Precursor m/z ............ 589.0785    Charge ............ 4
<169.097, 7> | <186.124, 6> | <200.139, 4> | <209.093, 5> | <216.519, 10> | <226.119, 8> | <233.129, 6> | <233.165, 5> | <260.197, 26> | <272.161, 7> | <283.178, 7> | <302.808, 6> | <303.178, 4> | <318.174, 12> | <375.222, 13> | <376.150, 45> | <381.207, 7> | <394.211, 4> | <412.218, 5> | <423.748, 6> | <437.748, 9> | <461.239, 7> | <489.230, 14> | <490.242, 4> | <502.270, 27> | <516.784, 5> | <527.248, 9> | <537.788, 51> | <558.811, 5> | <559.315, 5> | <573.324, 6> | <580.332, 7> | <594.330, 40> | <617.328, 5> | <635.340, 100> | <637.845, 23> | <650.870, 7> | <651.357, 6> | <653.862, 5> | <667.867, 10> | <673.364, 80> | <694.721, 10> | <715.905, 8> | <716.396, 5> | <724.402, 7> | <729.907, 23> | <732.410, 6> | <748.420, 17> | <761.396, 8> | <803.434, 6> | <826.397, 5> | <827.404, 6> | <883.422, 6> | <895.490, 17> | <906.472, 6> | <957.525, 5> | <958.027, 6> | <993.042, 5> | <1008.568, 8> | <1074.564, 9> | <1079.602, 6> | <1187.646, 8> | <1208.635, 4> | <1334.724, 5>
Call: SALPALGREHLEALFLPYDLK 99%
Calculated mass: 2352.2842 Da; Matched intensity: 57%; Cleavages seen: 14 of 20; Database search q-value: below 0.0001; Protein match: RNA cytidine acetyltransferase (Nat10, Q8K224); Protein positions: 803-823; Species: Mus musculus; Order taken from the database: S1-A2, L6-E9, P17-Y18, L20-K21
Peak annotations:
m/z 260.197: y2
m/z 375.222: y3
m/z 635.340: y5
m/z 318.174: y5^2
m/z 748.420: y6
m/z 1008.568: y8
m/z 1079.602: y9
m/z 1208.635: y10
m/z 957.525: y16^2
m/z 993.042: y17^2
m/z 694.721: y18^3
m/z 732.410: y19^3
m/z 272.161: b3
m/z 895.490: b9
m/z 516.784: b10^2
m/z 573.324: b11^2
m/z 637.845: b12^2
m/z 673.364: b13^2
m/z 729.907: b14^2
m/z 803.434: b15^2
m/z 617.328: y5-H2O
m/z 169.097: internal PA
m/z 376.150: internal PYD
m/z 461.239: internal EALF
m/z 489.230: internal LPYD
m/z 958.027: y16^2+i

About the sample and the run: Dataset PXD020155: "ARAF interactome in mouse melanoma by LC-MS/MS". Origin (species): Mus musculus. The sample: strain: NRAS-mutated mouse melanoma cells; material: cultured melanoma cells; medium: HAM F-12 with 10% fetal bovine serum; extract: anti-ARAF immunoprecipitation, on-bead tryptic digest. Proteolysis: trypsin. The instrument was Q Exactive HF-X, and the fragmentation method was HCD.